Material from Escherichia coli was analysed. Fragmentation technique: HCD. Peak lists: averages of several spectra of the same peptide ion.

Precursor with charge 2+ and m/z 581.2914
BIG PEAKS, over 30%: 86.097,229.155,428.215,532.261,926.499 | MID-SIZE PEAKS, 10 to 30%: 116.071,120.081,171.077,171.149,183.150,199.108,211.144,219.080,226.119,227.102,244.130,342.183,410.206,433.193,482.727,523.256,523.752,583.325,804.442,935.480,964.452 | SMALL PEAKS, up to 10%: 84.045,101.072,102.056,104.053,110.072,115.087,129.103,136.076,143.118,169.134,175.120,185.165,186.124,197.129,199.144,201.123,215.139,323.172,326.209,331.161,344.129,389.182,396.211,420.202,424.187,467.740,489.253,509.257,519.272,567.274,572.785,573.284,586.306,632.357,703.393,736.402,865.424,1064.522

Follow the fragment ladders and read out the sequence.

Precursor m/z 581.2914 at 2+ works out to 1160.568 Da neutral mass.

From a start of water plus a proton (19.018), the y ions read from the C-terminal end:
y1 175.120: +156.102 = R
y? 420.202: +245.082 = possibly M + N
y? 519.272: +99.070 = V
y? 632.357: +113.085 = L/I
y? 703.393: +71.036 = A
y? 804.442: +101.049 = T
y? 935.480: +131.038 = M
y? 1064.522: +129.042 = E
Step from the last y ion to MH+: 97.05 = P

These singly charged ions give only part of the sequence: PEMTALV<245.082>R. L is written for L/I.

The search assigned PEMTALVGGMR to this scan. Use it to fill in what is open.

245.082 Da is GGM, whose residues add up to 245.083.
Peptide mass: 1160.568 Da (calculated).

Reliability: confident
Peaks accounted for: 86.097 imm. L/I, 227.102 b_2, 199.108 a_2, 935.480 y_9, 804.442 y_8, 703.393 y_7, 1064.522 y_10, 420.202 y_4, 84.045 imm. E-H2O, 175.120 y_1, 632.357 y_6, 519.272 y_5, 102.056 imm. E, 104.053 imm. M, 572.785 prec-NH3(2+)